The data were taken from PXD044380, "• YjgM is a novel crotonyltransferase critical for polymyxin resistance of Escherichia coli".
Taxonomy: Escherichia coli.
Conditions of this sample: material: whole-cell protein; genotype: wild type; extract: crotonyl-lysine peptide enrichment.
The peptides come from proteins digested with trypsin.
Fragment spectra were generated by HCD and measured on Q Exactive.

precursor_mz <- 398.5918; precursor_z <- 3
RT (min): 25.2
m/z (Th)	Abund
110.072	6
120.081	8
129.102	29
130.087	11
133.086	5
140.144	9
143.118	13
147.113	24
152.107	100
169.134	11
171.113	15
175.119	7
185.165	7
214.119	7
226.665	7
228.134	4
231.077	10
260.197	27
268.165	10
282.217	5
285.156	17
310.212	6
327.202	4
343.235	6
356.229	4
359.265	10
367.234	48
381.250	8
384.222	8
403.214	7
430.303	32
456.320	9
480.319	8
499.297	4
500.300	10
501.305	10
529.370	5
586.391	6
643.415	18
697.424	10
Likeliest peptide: VAK(cr)LAGGVAVIK [99%]
PTMs: crotonylation on K3 | Calculated monoisotopic mass: 1192.7543 Da | Error: -0.6 ppm | Backbone bonds with an ion: 10 of 11 | Protein's organism: Escherichia coli | Observed mass: 1192.754 Da | Residues whose order the peaks leave open: V1-A2
Peaks accounted for: 367.234 -> b3, 430.303 -> y4, 129.102 -> y1-H2O, 260.197 -> y2, 147.113 -> y1, 643.415 -> y7, 285.156 -> AGGV internal, 171.113 -> b2, 143.118 -> a2, 130.087 -> y1-NH3, 268.165 -> AK(cr) internal, 359.265 -> y3, 697.424 -> y8-NH3, 480.319 -> b4, 381.250 -> AK(cr)L internal, 214.119 -> GGV internal, 586.391 -> y6, 310.212 -> K(cr)L internal, 282.217 -> K(cr)L-CO internal, 529.370 -> y5, 228.134 -> GVA internal, 327.202 -> GVAV internal